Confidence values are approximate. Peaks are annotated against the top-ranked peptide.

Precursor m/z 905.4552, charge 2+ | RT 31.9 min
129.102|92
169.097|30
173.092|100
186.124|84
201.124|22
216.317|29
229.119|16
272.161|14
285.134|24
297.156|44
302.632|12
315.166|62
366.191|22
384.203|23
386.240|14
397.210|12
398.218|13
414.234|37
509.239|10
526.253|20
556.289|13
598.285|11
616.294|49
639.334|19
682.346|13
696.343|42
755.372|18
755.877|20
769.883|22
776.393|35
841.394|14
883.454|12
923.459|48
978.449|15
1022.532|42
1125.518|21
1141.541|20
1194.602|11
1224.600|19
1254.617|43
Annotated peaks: 169.097 (b(2)-NH3) | 173.092 (y(2)) | 186.124 (b(2)) | 201.124 (int EV-CO) | 229.119 (int EV) | 272.161 (y(3)) | 285.134 (int HF) | 297.156 (b(3)-H2O) | 315.166 (b(3)) | 384.203 (int HFV) | 386.240 (a(4)) | 397.210 (b(4)-NH3) | 398.218 (int IHF) | 414.234 (b(4)) | 509.239 (int EEIH) | 526.253 (int PAVEE) | 556.289 (y(5)) | 598.285 (b(6)-H2O) | 616.294 (b(6)) | 639.334 (int PAVEEI) | 696.343 (b(13)(2+)) | 769.883 (b(14)(2+)) | 883.454 (b(9)) | 1141.541 (b(11)) | 1194.602 (y(11)) | 1254.617 (b(12))
Call: GKEVSDPAVEEIHFVPG
Probability correct: 99%
Other candidates: -
Formula: C81H124N20O27
Mass error: +0.8 ppm
Share of listed intensity explained: 66%
Bond coverage: 10 of 16
From protein: Inorganic pyrophosphatase (EmuJ_000487400, A0A068Y611)
Protein positions: 272-288
Observed mass: 1808.896 Da
Order not fixed by the main ion series: G1-K2, S5-D6, P7-V9, P16-G17

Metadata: The sample was taken from Echinococcus multilocularis. Conditions of this sample: material: metacestode vesicle tissue; method: nanoLC C18, Q Exactive, data-dependent label-free. Protease: trypsin. The technique used to fragment the peptides was HCD.